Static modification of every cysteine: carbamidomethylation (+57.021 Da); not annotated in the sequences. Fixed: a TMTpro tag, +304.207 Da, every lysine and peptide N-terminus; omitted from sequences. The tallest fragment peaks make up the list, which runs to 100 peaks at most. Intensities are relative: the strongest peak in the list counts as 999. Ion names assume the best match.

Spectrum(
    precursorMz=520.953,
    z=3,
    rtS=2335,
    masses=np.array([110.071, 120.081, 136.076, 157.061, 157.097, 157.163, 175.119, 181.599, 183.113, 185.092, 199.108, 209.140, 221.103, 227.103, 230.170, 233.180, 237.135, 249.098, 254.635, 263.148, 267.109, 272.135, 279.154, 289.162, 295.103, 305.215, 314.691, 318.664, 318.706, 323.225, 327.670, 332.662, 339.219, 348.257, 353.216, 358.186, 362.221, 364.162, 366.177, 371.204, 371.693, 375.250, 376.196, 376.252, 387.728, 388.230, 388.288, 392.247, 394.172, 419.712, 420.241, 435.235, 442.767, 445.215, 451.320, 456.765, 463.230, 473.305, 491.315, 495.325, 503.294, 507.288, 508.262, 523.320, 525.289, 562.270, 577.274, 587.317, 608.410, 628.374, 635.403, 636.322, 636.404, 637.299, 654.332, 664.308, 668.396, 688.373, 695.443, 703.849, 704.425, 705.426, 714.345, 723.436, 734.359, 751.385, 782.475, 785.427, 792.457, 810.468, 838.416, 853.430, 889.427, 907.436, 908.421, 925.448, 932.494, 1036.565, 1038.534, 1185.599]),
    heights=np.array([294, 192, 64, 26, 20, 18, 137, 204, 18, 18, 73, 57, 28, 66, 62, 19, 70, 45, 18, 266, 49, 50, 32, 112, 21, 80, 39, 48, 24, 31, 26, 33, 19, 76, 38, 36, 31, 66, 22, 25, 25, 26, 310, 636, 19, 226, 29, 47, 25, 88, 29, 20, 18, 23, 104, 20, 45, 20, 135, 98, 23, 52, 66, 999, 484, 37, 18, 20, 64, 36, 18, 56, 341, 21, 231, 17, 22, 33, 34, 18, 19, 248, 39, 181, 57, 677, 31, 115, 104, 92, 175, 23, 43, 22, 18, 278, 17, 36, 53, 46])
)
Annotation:
y1 175.12
y2 289.16
y3 388.23
y4 525.29
y4 2+ 263.15
y5 654.33
y5 2+ 327.67
y6 751.39
y6 2+ 376.20
y7 838.42
y7 2+ 419.71
y8 925.45
y8 2+ 463.23
y9 1038.53
y10 1185.60
b1 376.25
b2 523.32
b3 636.40
b4 723.44
b5 810.47
b7 1036.57
b8 2+ 587.32
y2-NH3 272.14
y3-NH3 371.20
y4-NH3 508.26
y4-NH3 2+ 254.64
y5-H2O 636.32
y5-H2O 2+ 318.66
y6-NH3 734.36
y8-H2O 907.44
y8-NH3 908.42
b4-H2O 705.43
b5-H2O 792.46
a1 348.26
a2 495.33
a3 608.41
a4 695.44
a5 782.48
internal SP-CO 157.10
internal SP 185.09
internal PE-CO 199.11
internal HV-CO 209.14
internal PE 227.10
internal HV 237.14
internal EH-H2O 249.10
internal EH 267.11
internal PEH 364.16
internal EHV 366.18
internal PEHVN 577.27
immonium H 110.07
immonium F 120.08
whole tag 305.22
Peptide matches:
- AFLSSPEHVNR	0.99
Modifications: only the fixed ones
Formula: C63[13C]7H110N18[15N]2O20
Theoretical neutral mass: 1559.8381 Da
Share of listed intensity explained: 81%

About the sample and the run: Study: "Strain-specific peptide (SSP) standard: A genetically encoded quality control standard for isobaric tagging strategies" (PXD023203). Organism of origin: Mus musculus. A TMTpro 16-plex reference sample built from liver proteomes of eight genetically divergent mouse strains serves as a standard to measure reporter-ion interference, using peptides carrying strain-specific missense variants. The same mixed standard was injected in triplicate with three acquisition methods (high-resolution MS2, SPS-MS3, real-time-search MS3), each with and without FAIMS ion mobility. Experimental condition: material: liver; mixed channels: liver from 8 mouse strains (129S1/SvImJ, A/J, C57BL/6J, CAST/EiJ, NOD/ShiLtJ, NZO/HlLtJ, PWK/PhJ, WSB/EiJ). Cleaved with trypsin. Fragmentation: HCD; instrument: Orbitrap Eclipse.